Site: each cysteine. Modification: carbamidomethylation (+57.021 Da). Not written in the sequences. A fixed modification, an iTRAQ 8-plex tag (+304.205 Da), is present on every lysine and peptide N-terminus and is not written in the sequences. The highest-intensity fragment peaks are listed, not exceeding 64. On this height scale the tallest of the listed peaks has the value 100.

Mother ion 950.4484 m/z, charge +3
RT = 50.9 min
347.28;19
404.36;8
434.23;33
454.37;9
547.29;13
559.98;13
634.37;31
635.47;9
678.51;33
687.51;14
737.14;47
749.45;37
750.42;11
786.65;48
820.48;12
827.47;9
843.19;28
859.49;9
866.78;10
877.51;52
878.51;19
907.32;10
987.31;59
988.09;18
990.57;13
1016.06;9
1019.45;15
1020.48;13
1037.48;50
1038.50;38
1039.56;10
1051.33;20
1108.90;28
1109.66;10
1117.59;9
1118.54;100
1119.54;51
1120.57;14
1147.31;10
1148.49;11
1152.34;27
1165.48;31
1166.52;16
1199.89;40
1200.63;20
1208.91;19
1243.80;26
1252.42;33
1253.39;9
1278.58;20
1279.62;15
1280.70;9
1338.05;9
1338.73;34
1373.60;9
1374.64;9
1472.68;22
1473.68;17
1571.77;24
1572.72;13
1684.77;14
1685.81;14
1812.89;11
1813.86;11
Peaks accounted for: 347.28: y3 +GDR | 434.23: y4 +S | 547.29: y5 +L | 634.37: y6 +S | 749.45: y7 +D | 820.48: y8 +A | 877.51: y9 +G | 1037.48: y10 +C | 1165.48: y11 +Q | 1278.58: y12 +L | 866.78: y17++ | 404.36: b1 +V | 827.47: b4 +M[Oxidation]EM[Oxidation] | 990.57: b5 +Y | 1118.54: b6 +Q | 559.98: b6++ | 1373.60: b9 +PSA | 687.51: b9++ | 1472.68: b10 +V | 1571.77: b11 +V | 786.65: b11++ | 1684.77: b12 +L | 843.19: b12++ | 1812.89: b13 +Q | 907.32: b13++ | 987.31: b14++ +C | 1051.33: b16++ +GA | 1108.90: b17++ +D | 1152.34: b18++ +S | 1208.91: b19++ +L | 1252.42: b20++ +S | 1338.05: b22++ +GD | 859.49: y9-H2O | 1019.45: y10-H2O | 1148.49: y11-NH3 | 1199.89: b19-H2O++ | 635.47: y6 13C | 750.42: y7 13C | 878.51: y9 13C | 1038.50: y10 13C | 1119.54: b6 13C | 1166.52: y11 13C | 1279.62: y12 13C | 1473.68: b10 13C | 1572.72: b11 13C | 1685.81: b12 13C | 1813.86: b13 13C
Top hit: VM[Oxidation]EM[Oxidation]YQPSAVVLQCGADSLSGDR
Probability: 99%
Chemical formula: C111[13C]7H193N32[15N]O42S3 | Monoisotopic mass: 2848.3348 Da | Precursor error: -4.0 ppm | Bond coverage: 17 of 22 | Measured neutral mass: 2848.323 Da | Order not fixed by the main ion series: M2-M4, P7-A9, G21-D22

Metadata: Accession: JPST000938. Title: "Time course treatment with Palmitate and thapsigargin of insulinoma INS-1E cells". The sample analysed here came from Rattus rattus. Conditions of this sample: material: INS-1E insulinoma cells; strain: INS-1E. Enzymatic digestion was performed using trypsin. Instrument: LTQ Orbitrap Velos (fragmentation by CID). The fragment scans are low resolution (about ±0.5 m/z).